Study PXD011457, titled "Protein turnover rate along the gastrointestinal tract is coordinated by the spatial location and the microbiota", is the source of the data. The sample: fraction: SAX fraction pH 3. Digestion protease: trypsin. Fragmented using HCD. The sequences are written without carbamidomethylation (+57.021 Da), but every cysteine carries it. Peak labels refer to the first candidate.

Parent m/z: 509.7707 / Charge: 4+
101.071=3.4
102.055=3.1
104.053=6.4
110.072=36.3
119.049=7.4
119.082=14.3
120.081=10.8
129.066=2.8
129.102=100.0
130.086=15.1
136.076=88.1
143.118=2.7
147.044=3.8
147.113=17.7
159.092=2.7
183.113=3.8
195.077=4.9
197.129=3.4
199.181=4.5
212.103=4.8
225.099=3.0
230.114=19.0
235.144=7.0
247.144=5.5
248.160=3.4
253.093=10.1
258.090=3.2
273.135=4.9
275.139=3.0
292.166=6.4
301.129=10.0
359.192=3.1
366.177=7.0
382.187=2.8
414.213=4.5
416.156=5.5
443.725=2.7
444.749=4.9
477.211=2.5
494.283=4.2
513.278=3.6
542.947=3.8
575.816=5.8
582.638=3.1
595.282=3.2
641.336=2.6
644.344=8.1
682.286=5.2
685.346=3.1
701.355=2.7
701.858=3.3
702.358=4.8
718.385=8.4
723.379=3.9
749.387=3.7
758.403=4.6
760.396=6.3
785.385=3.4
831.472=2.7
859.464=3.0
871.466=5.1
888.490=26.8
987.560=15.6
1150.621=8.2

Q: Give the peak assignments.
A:
y1 +K 147.113
y2 +T 248.160
y6 718.385
y7 +I 831.472
y8 +G 888.490
y8(2+) 444.749
y9 +V 987.560
y9(2+) 494.283
y10 +Y 1150.621
y10(2+) 575.816
y11(2+) +H 644.344
y12(2+) +D 701.858
y13(2+) +I 758.403
b2 +YK 292.166
b6 749.387
b7(2+) +H 443.725
y1-18 129.102
y1-17 130.086
y3-17 359.192
y6-17 701.355
y8-17 871.466
b2-17 275.139
internal TQ-18 212.103
internal DH-28 225.099
internal TQ 230.114
internal DH 253.093
internal HY-28 273.135
internal HY 301.129
internal IDH 366.177
internal DHY 416.156
immonium Q 101.071
immonium H 110.072
immonium Y 136.076
y12(2+) 13C 702.358

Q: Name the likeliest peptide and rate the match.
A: YKTQIDHYVGIARDQTK 0.99

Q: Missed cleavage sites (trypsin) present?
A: n = 2; after K2 and R13.

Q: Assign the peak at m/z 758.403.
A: The peak at m/z 758.403 is assigned to y13(2+), which represents the last 13 residues (IDHYVGIARDQTK), charge 2+.

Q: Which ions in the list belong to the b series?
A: b2, b6 and b7.